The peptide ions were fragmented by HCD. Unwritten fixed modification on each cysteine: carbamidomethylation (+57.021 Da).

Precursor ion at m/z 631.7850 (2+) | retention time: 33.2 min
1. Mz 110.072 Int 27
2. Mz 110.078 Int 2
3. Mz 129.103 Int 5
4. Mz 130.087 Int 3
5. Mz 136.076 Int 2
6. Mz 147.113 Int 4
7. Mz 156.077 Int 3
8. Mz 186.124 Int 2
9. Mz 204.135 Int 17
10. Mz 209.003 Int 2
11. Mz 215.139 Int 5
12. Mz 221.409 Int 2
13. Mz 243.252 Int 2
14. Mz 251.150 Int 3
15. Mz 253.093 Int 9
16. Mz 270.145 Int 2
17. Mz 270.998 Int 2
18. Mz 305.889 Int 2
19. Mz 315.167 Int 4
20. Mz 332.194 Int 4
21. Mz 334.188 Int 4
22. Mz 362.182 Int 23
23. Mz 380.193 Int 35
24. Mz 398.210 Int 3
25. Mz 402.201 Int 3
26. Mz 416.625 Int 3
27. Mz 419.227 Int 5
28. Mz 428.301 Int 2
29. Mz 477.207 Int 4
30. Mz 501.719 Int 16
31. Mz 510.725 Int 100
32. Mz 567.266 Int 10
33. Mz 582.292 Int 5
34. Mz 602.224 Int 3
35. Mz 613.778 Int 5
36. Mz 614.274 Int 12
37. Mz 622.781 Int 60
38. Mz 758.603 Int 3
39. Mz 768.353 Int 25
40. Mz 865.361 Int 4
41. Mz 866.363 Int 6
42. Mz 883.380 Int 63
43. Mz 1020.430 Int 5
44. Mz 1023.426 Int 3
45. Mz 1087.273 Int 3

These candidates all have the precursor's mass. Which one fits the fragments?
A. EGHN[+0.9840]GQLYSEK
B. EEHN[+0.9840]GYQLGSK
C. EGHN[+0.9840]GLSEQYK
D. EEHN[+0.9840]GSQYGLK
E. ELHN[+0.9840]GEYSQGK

Best fit: E
b and y ions matched in the spectrum: 2 for A, 2 for B, 3 for C, 2 for D and 10 for E.

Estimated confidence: 99%
Marked peaks: 147.113 -> y1 +K, 204.135 -> y2 +G, 332.194 -> y3 +Q, 419.227 -> y4 +S, 582.292 -> y5 +Y, 768.353 -> y7 +GE, 883.380 -> y8 +N[+0.9840], 510.725 -> y9^2+ +H, 567.266 -> y10^2+ +L, 380.193 -> b3 +ELH, 129.103 -> y1-H2O, 130.087 -> y1-NH3, 186.124 -> y2-H2O, 315.167 -> y3-NH3, 402.201 -> y4-NH3, 866.363 -> y8-NH3, 501.719 -> y9-H2O^2+, 362.182 -> b3-H2O, 477.207 -> b4-H2O, 215.139 -> a2, 622.781 -> precursor-H2O^2+, 251.150 -> internal-LH, 253.093 -> internal-HN[+0.9840], 110.072 -> immonium H, 136.076 -> immonium Y